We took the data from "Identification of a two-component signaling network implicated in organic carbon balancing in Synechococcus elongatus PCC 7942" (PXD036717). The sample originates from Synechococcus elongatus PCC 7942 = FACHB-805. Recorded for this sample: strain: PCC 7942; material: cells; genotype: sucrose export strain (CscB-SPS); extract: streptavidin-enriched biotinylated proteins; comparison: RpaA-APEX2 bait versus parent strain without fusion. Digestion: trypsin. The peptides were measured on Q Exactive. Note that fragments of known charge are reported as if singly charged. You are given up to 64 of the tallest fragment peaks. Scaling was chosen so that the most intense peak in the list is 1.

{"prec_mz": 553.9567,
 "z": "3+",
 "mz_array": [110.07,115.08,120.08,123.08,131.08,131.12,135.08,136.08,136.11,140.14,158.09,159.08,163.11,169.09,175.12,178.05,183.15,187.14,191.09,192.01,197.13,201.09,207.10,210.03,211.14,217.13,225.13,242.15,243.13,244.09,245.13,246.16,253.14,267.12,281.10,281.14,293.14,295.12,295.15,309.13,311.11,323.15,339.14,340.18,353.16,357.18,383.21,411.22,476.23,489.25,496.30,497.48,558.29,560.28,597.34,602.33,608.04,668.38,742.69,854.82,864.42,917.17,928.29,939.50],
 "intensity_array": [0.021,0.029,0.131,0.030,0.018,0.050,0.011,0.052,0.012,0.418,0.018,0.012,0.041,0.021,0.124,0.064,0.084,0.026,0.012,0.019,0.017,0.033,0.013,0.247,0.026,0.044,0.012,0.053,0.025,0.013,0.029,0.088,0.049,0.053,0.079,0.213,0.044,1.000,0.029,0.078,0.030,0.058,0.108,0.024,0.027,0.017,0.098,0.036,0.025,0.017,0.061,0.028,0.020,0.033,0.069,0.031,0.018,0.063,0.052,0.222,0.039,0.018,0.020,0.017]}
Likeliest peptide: FPIEAVSTM[+15.9949]ATIAHR (prob. 99%)
Elemental formula: C73H118N20O22S
Calculated monoisotopic mass: 1658.8450 Da
Precursor error: +2.0 ppm
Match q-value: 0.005
Neutral mass: 1658.848 Da
Order not fixed by the main ion series: F1-P2, I3-A5, V6-M9, A13-H14
Marked peaks: 110.07 (immonium H), 120.08 (immonium F), 158.09 (y1-17), 175.12 (y1), 217.13 (a2), 245.13 (b2), 383.21 (y3), 496.30 (y4), 558.29 (b5), 597.34 (y5), 668.38 (y6), 939.50 (y9-64)